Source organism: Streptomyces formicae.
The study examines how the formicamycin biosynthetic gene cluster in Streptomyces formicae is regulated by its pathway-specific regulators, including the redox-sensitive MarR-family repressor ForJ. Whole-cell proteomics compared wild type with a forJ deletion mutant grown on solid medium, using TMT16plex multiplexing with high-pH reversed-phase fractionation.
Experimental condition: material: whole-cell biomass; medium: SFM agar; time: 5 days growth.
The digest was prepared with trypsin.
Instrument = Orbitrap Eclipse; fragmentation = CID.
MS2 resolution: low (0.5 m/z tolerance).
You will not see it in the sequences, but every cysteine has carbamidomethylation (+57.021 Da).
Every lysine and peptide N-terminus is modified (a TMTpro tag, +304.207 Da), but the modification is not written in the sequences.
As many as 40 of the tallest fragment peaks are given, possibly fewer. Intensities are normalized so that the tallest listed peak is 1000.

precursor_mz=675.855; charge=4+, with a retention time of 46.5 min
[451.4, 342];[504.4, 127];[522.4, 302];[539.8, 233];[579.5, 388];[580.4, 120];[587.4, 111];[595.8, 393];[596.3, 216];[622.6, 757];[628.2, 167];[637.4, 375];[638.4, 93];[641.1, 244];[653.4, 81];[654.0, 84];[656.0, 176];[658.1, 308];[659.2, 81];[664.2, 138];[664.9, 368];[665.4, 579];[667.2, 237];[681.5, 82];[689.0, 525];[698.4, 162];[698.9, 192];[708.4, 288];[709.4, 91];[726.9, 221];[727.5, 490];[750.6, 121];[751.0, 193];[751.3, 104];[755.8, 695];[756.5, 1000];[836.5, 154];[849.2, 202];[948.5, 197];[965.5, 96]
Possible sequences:
  EARPQGFAPHDPQEQADAK (prob. 0.99)
Formula: C105[13C]14H184N30[15N]4O37; Theoretical neutral mass: 2699.3913 Da; Explained intensity: 49%; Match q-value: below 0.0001; Source protein: O-methyltransferase (KY5_7513c, A0A291QLE1); Residues: 35-53; Residues whose order the peaks leave open: E1-H10, P12-Q13
Ion assignments:
b14 3+: 622.6
b11 2+: 755.8
b15 3+: 665.4
b16 3+: 689.0
b13 3+: 579.5
y3: 637.4
y1: 451.4
y2: 522.4
y4: 708.4
y6-NH3: 948.5
b10 2+: 698.4
y5: 836.5
y2-H2O or b11 3+: 504.4
y6: 965.5
y3 M+1: 638.4
y4 M+1: 709.4
y9 2+: 653.4